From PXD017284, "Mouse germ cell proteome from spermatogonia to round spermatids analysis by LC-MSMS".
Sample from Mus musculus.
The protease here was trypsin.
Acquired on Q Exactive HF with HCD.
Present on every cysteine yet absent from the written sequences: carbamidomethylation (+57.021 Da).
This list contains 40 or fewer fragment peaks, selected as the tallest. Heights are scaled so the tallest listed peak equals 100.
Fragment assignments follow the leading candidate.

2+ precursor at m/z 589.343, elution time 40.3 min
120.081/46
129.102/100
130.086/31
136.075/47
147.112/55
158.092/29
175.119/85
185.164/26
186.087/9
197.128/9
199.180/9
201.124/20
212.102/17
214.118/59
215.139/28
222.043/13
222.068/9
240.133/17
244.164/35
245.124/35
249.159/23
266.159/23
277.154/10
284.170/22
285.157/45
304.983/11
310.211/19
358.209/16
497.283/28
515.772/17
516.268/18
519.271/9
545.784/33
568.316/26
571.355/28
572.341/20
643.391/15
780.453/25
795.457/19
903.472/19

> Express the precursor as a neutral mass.
M = (m/z − 1.00728) × 2 = 1176.671 Da.

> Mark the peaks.
147.112 (y1), 284.170 (y2), 643.391 (y5), 780.453 (y6), 214.118 (b2), 285.157 (b3), 795.457 (b7), 129.102 (y1-H2O), 130.086 (y1-NH3), 266.159 (y2-H2O), 497.283 (internal-HFLV), 120.081 (immonium F)

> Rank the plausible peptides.
VNAIHFLVHK (confidence 99%)

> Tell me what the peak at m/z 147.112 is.
mz=147.112; ion=y1; description=the last residue (K), charge 1+